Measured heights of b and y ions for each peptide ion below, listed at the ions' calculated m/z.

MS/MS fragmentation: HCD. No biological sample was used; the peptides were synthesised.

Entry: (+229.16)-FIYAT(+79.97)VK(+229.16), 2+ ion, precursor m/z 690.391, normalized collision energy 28
376.276	719	y1
377.239	659	b1
475.344	999	y2
490.323	709	b2
653.386	370	b3
656.358	40	y3
724.423	240	b4
727.395	40	y4
890.459	90	y5
1003.543	50	y6

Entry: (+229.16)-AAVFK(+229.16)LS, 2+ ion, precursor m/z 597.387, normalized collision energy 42
301.207	609	b1
372.244	999	b2
471.313	999	b3
488.323	430	b5++
544.865	100	b6++
576.392	260	y3
618.381	440	b4
723.460	310	y4
822.529	140	y5
893.566	190	y6

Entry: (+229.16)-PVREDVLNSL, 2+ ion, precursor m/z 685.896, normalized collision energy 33
132.102	70	y1
219.134	270	y2
333.177	80	y3
413.735	949	b5++
463.269	210	b6++
519.811	320	b7++
576.832	999	b8++
620.348	769	b9++
826.462	150	b5
925.530	120	b6
1038.615	220	b7
1152.657	200	b8

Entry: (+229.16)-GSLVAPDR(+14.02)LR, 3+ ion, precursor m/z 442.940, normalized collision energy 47
175.119	400	y1
229.664	130	y3++
287.192	180	b1
288.203	130	y2
335.703	30	y5++
371.222	20	y6++
374.224	999	b2
420.756	10	y7++
458.320	50	y3
487.308	729	b3
586.376	140	b4
657.413	30	b5
670.399	10	y5
741.437	10	y6

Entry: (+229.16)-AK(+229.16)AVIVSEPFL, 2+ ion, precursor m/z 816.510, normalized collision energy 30
279.170	180	y2
301.207	10	b1
376.223	689	y3
471.331	280	b5++
505.266	30	y4
520.865	410	b6++
564.381	290	b7++
628.903	999	b8++
658.465	30	b2
677.429	390	b9++
729.502	40	b3
750.963	200	b10++
828.571	110	b4
941.655	130	b5
1040.723	150	b6
1127.755	90	b7
1256.798	340	b8

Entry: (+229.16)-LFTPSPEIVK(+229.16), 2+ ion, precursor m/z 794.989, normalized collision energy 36
343.254	779	b1
376.276	619	y1
407.765	90	y5++
475.344	380	y2
490.323	769	b2
499.808	30	y7++
588.428	240	y3
591.370	909	b3
717.471	30	y4
775.455	220	b5
814.524	539	y5
901.556	120	y6
998.608	999	y7
1001.551	180	b7
1099.656	250	y8
1114.635	130	b8
1213.703	120	b9
1246.724	250	y9

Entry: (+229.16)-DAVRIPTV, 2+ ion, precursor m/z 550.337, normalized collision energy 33
219.134	146	y2
316.187	937	y3
336.206	999	b4++
345.197	458	b1
392.748	479	b5++
416.234	166	b2
429.271	125	y4
441.274	104	b6++
491.798	333	b7++
515.303	187	b3
585.372	83	y5
671.404	104	b4
684.440	83	y6
755.477	458	y7
784.488	42	b5

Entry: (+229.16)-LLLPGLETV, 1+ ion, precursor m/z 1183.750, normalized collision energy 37
219.134	20	y2
343.254	709	b1
456.338	999	b2
569.422	400	b3
615.335	70	y6
723.497	60	b5
728.419	10	y7
836.581	20	b6
965.623	10	b7

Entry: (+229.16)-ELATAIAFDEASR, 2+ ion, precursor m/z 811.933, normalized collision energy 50
175.119	500	y1
262.151	90	y2
333.188	210	y3
359.213	999	b1
462.231	320	y4
472.297	430	b2
543.334	390	b3
577.258	40	y5
644.382	390	b4
715.419	330	b5
724.326	10	y6
795.363	20	y7
828.503	60	b6
899.540	10	b7

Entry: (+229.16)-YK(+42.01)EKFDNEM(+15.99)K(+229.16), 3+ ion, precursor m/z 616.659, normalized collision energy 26
262.159	80	y2++
326.681	100	y3++
376.276	689	y1
383.702	200	y4++
410.742	999	b4++
441.215	60	y5++
484.276	400	b5++
514.750	80	y6++
523.311	889	y2
541.790	829	b6++
598.811	320	b7++
652.354	490	y3
663.332	280	b8++
736.850	50	b9++
766.397	450	y4
820.477	90	b4
881.424	260	y5
967.545	70	b5
1028.492	130	y6
1082.572	110	b6
1196.615	30	b7

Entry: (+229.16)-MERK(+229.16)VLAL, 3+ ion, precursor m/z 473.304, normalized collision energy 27
132.102	899	y1
203.139	999	y2
323.681	233	b3++
361.211	166	b1
464.829	899	y6++
490.253	433	b2
643.905	133	b7++

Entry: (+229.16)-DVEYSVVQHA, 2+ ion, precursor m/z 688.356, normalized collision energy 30
227.114	999	y2
345.197	90	b1
355.172	120	y3
444.266	50	b2
454.241	70	y4
553.309	10	y5
573.308	120	b3
640.341	10	y6
643.833	160	b9++
736.371	80	b4
823.404	200	b5
922.472	260	b6
1021.540	240	b7
1149.599	230	b8